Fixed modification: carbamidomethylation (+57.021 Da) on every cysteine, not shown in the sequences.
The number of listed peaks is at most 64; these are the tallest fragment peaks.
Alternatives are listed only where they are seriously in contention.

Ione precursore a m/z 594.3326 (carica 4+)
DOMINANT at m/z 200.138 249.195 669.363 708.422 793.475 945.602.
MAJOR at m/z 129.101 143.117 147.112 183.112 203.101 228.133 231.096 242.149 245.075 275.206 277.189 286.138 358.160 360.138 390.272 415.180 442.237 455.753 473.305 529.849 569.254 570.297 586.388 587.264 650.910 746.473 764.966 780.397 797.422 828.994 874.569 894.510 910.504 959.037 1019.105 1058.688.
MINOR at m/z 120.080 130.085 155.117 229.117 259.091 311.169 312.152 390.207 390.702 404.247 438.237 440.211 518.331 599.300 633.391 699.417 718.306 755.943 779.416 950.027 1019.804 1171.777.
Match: NLTEEMAGLDEIIAKLTKEKK - 99%
Modifications: none; Chemical formula: C103H180N26O35S; Calculated mass: 2373.2825 Da; Intensity explained: 66%; Bond coverage: 17 of 20
Annotation: 129.101 = y1-H2O; 130.085 = y1-NH3; 147.112 = y1; 200.138 = a2; 203.101 = TE-CO internal; 228.133 = b2; 229.117 = LD internal; 231.096 = TE internal; 242.149 = AGL internal; 245.075 = DE internal; 259.091 = EE internal; 275.206 = y2; 286.138 = GLD internal; 311.169 = b3-H2O; 312.152 = b3-NH3; 358.160 = LDE internal; 360.138 = TEE internal; 404.247 = y3; 415.180 = GLDE internal; 440.211 = b4-H2O; 473.305 = y8^2; 529.849 = y9^2; 569.254 = b5-H2O; 586.388 = y10^2; 587.264 = b5; 633.391 = y5; 650.910 = y11^2; 699.417 = y12-H2O^2; 708.422 = y12^2; 718.306 = b6; 746.473 = y6; 764.966 = y13^2; 793.475 = y14^2; 828.994 = y15^2; 874.569 = y7; 894.510 = y16^2; 945.602 = y8; 950.027 = y17-H2O^2; 959.037 = y17^2; 1058.688 = y9; 1171.777 = y10

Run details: The sample was obtained from Homo sapiens. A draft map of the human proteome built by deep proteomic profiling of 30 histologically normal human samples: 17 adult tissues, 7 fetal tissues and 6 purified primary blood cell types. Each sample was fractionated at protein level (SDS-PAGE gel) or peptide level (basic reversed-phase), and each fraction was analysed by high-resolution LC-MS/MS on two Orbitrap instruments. Sample conditions: clinical group: histologically normal; time: fetal; material: heart; extract: basic reversed-phase peptide fractionation; method: basic reversed-phase fractionation, LTQ Orbitrap Elite; fraction: 18. Proteolysis was carried out with trypsin. MS2 fragmentation method: HCD.